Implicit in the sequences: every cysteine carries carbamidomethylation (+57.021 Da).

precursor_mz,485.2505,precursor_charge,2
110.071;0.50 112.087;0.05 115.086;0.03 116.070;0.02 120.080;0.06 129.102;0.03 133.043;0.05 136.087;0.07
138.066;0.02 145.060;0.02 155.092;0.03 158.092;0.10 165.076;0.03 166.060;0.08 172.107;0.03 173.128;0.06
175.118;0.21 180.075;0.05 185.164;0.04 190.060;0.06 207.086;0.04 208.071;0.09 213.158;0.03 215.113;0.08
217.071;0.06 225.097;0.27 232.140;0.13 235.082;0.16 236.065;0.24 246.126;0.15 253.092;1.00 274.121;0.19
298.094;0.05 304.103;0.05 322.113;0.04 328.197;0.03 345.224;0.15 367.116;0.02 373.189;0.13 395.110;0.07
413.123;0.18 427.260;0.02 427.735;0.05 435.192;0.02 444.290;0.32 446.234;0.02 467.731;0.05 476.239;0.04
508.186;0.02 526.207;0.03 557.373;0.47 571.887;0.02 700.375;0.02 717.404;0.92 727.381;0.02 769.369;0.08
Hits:
* DHCIVIGR: secure
Modifications: only the fixed ones
Elemental formula: C40H68N14O12S
Calculated mass: 968.4862 Da
Precursor mass error: +0.3 ppm
Intensity explained: 80%
Backbone bonds with an ion: 7 of 7
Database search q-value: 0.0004
From protein: rRNA 2'-O-methyltransferase fibrillarin (DASC09_015990, A0AAV5QIP0)
Position in protein: 309-316
Neutral mass: 968.486 Da
Residues whose order the peaks leave open: none
Explained peaks:
  110.071 imm H
  112.087 imm R-NH3
  133.043 imm C(cam)
  158.092 y1-NH3
  175.118 y1
  185.164 int IV-CO
  213.158 int IV
  215.113 y2-NH3
  225.097 a2
  232.140 y2
  235.082 b2-H2O
  246.126 int CI-CO
  253.092 b2
  274.121 int CI
  298.094 int HC
  328.197 y3-NH3
  345.224 y3
  373.189 int CIV
  395.110 b3-H2O
  413.123 b3
  427.260 y4-NH3
  427.735 y7^2
  444.290 y4
  476.239 precursor-H2O^2
  526.207 b4
  557.373 y5
  700.375 y6-NH3
  717.404 y6

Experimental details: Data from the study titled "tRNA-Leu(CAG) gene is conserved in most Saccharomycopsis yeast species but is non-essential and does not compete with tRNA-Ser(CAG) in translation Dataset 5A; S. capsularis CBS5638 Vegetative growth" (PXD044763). The sample analysed here came from Saccharomycopsis capsularis. The sample: strain: CBS5638; material: cells; time: 3 days (vegetative growth); medium: YPD agar. Digestion protease: trypsin. Instrument: Q Exactive. Where isotope peaks gave a fragment's charge, it was converted to its singly charged m/z.